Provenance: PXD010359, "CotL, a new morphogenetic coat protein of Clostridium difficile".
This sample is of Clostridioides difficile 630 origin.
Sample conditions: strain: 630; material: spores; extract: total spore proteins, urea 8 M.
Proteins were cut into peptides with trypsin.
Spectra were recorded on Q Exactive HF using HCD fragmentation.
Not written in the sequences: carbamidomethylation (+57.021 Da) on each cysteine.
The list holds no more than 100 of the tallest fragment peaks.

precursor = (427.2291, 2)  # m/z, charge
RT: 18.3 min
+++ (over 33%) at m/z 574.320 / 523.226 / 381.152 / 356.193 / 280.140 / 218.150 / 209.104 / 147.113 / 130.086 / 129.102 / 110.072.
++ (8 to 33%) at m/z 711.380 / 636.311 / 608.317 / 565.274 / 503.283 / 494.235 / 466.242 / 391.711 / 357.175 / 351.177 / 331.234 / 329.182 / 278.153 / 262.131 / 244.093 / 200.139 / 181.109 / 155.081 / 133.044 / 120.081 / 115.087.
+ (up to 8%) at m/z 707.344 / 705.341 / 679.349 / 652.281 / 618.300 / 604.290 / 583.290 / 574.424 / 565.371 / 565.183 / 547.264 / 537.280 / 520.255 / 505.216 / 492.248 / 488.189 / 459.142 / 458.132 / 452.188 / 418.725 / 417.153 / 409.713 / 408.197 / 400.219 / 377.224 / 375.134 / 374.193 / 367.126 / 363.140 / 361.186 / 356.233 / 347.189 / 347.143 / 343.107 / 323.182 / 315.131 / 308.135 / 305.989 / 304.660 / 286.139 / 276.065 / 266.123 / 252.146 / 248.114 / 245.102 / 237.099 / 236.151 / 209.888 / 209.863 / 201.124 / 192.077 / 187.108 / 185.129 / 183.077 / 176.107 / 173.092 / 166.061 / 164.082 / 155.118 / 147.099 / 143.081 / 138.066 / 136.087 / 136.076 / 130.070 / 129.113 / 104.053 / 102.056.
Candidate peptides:
1. YFPDIAK (0.75)
Ion assignments: y1 at 147.113; y2 at 218.150; y3 at 331.234; b3 at 408.197; b4 at 523.226; b5 at 636.311; b6 at 707.344; y1-H2O at 129.102; y1-NH3 at 130.086; y2-H2O at 200.139; y2-NH3 at 201.124; b4-H2O at 505.216; b5-H2O at 618.300; a6 at 679.349; immonium F at 120.081; immonium Y at 136.076